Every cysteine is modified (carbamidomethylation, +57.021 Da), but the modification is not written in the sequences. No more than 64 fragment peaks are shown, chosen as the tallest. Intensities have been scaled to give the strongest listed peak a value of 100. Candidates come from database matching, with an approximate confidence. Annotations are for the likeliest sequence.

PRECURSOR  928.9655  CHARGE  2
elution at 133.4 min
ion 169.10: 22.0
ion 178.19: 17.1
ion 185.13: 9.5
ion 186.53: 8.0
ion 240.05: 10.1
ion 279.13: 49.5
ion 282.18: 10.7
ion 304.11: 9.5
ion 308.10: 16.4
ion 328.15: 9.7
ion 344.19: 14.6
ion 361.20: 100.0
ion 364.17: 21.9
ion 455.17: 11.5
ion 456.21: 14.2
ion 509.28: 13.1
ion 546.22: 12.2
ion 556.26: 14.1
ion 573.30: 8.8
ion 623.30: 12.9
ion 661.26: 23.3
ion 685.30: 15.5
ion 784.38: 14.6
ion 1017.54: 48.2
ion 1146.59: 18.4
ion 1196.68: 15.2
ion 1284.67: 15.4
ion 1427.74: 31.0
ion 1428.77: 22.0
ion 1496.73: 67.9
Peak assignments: y2+ (361.20); y10+ (1196.68); b4+ (546.22); b5+ (661.26); b11+ (1284.67); b13+ (1496.73); y4-NH3+ (556.26)
Hits: {"(pyro)-QRYDDILINGLPDWR": "good"}
PTMs: cyclisation to pyroglutamate on the N-terminus
Theoretical neutral mass: 1855.9217 Da
Mass error: -2.8 ppm
Matched intensity: 38%
Precursor neutral mass: 1855.916 Da
Stretches of unproven order: Q1-D4, I6-L11, P12-D13, W14-R15

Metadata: The sample analysed here came from Homo sapiens. Experimental condition: material: retinal pigment epithelium, organelle-enriched fraction; clinical group: no AMD (Minnesota Grading System stage 1). The digestion used trypsin. Instrument of acquisition: Orbitrap Fusion Lumos.